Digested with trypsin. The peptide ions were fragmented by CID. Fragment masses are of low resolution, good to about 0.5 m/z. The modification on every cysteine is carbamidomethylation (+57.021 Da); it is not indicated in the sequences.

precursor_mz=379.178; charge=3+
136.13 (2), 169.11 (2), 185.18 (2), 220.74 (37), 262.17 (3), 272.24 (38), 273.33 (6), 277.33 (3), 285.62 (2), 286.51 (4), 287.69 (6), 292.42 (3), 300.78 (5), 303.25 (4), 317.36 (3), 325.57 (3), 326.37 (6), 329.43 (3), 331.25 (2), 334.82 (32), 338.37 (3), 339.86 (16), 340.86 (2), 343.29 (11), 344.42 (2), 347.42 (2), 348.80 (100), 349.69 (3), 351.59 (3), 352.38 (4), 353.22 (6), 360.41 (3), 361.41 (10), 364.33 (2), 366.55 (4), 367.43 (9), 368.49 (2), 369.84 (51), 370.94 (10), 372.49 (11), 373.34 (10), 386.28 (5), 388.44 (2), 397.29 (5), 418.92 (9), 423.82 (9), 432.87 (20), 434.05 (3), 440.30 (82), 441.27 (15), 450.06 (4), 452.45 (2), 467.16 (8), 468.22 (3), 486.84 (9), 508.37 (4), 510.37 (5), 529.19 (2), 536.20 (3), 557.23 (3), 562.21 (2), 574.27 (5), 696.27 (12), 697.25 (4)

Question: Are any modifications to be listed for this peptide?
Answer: Nope.

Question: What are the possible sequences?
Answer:
#1 YKDECPAPR, probability 0.99

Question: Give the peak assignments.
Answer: y4++ 220.74 | y2 272.24 | b5-H2O++ 339.86 | y3 343.29 | b5++ 348.80 | b7-H2O++ 423.82 | b7++ 432.87 | y4 440.30 | y4 M+1 441.27 | y8++ 486.84 | b4 536.20 | b5 696.27 | b5 M+1 697.25